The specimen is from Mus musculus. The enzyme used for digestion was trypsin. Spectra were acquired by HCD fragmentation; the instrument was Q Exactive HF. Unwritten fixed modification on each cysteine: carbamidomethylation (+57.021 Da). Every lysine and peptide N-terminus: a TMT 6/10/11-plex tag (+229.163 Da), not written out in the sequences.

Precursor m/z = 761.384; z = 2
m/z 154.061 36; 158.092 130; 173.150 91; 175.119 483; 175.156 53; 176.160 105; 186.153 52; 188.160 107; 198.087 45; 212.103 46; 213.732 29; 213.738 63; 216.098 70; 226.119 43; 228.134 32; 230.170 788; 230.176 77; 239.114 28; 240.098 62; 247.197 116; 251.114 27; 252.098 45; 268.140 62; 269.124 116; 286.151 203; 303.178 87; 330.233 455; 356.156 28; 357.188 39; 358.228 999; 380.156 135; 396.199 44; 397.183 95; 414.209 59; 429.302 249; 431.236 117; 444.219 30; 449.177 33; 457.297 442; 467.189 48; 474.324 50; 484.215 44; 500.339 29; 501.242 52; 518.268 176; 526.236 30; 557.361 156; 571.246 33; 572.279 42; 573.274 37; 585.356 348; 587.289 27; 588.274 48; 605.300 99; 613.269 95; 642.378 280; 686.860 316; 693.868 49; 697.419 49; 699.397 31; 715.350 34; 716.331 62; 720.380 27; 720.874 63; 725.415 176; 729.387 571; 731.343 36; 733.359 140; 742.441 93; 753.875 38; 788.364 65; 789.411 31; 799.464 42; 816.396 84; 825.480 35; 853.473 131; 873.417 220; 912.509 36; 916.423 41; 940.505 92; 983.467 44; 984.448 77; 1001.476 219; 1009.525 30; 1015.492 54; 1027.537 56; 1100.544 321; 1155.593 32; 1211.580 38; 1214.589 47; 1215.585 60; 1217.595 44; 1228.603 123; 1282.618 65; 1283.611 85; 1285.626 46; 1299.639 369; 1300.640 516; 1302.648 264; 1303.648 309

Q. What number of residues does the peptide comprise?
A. Residues: 11.

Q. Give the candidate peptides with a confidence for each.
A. QVQGM[+15.9949]QSSQQR (0.99)

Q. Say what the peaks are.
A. y1 (175.119), y2 (303.178), y3 (431.236), y4 (518.268), y5 (605.300), y6 (733.359), b1 (358.228), b2 (457.297), b3 (585.356), b4 (642.378), b5 (789.411), y1-NH3 (158.092), y2-NH3 (286.151), y3-NH3 (414.209), y4-NH3 (501.242), y5-H2O (587.289), y5-NH3 (588.274), y6-H2O (715.350), y6-NH3 (716.331), y7-CH4SO (816.396), y8-CH4SO (873.417), y9-CH4SO (1001.476), y10-CH4SO (1100.544), b5-CH4SO (725.415), b6-CH4SO (853.473), b7-CH4SO (940.505), b8-CH4SO (1027.537), b9-CH4SO (1155.593), a1 (330.233), a2 (429.302), a3 (557.361), p-CH4SO++ (729.387), cleaved tag (230.170)

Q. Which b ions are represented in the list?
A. b1, b2, b3, b4 and b5.